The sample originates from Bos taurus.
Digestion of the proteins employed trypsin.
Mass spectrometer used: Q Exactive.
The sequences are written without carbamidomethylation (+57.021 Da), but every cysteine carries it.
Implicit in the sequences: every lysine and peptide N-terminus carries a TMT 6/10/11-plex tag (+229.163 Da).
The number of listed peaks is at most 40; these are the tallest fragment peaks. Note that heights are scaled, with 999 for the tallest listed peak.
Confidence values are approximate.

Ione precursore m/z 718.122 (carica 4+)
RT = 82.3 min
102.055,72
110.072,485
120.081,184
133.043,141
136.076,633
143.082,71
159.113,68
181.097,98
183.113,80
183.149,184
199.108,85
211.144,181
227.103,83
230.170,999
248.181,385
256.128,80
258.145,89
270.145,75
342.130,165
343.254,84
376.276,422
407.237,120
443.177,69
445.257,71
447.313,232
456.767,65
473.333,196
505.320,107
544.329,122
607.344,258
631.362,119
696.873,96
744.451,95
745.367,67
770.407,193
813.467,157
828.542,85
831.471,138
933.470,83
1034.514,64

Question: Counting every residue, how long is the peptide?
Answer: Residue count: 22.

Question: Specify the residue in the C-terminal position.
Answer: Lysine, i.e. K.

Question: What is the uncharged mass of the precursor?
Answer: Result 2868.459 Da; calc: (m/z − 1.00728) × 4.

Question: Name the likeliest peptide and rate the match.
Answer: SQVSLSLSSVTTEDTATYYCAK
Probability: 0.99

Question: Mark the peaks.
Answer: 102.055 E immonium, 133.043 C(cam) immonium, 136.076 Y immonium, 230.170 intact tag, 376.276 y(1), 445.257 b(2), 447.313 y(2), 544.329 b(3), 607.344 y(3), 631.362 b(4), 744.451 b(5), 770.407 y(4), 813.467 b(6)-H2O, 831.471 b(6), 933.470 y(5), 1034.514 y(6)